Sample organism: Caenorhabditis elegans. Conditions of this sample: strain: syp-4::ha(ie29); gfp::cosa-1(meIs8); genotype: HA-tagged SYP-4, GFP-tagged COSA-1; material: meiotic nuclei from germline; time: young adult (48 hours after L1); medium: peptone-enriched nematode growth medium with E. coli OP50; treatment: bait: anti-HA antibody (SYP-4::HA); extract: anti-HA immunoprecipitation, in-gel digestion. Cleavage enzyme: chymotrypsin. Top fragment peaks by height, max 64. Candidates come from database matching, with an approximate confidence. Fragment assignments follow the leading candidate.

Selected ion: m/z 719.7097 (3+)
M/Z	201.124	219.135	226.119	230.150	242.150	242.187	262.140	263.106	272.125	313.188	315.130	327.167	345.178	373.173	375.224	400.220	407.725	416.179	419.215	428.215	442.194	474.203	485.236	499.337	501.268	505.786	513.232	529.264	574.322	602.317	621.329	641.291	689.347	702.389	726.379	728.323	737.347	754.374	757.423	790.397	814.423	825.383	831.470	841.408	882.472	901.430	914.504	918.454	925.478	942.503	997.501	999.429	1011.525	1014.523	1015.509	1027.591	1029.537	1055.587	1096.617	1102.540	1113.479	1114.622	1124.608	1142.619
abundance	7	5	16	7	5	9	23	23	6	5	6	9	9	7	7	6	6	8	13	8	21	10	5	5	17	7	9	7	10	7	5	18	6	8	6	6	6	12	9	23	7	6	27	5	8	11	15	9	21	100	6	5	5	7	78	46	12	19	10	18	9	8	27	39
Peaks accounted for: 201.124 -> int IS, 226.119 -> int PQ, 230.150 -> b2, 242.150 -> int QI, 242.187 -> int LK, 262.140 -> y2, 313.188 -> int AQL, 315.130 -> int EGQ, 327.167 -> int PQT, 345.178 -> y6++, 375.224 -> y3, 407.725 -> b7++, 416.179 -> int QTDA, 428.215 -> int EGQI, 442.194 -> int PQTD, 499.337 -> b4, 513.232 -> int PQTDA, 574.322 -> y5, 641.291 -> int PQTDAQ, 689.347 -> y6, 726.379 -> b13-NH3++, 757.423 -> b6, 790.397 -> y7, 901.430 -> y8-NH3, 914.504 -> a8, 918.454 -> y8, 925.478 -> b8-NH3, 942.503 -> b8, 997.501 -> y9-H2O, 1015.509 -> y9, 1027.591 -> a9, 1055.587 -> b9, 1102.540 -> y10, 1114.622 -> a10, 1124.608 -> b10-H2O, 1142.619 -> b10
Sequence: KTIREEGQISPQTDAQLKD
Reliability: confident, 99%
Alternative assignments: none
PTMs: none
Molecular formula: C90H153N27O34
Calculated mass: 2156.1073 Da
Error: -0.0 ppm
Explained intensity: 72%
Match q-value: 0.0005
From protein: ATP synthase subunit alpha, mitochondrial (atp-1, Q9XXK1)
Location: 509-527
Measured neutral mass: 2156.107 Da
Peptide ends: one end was not made by the enzyme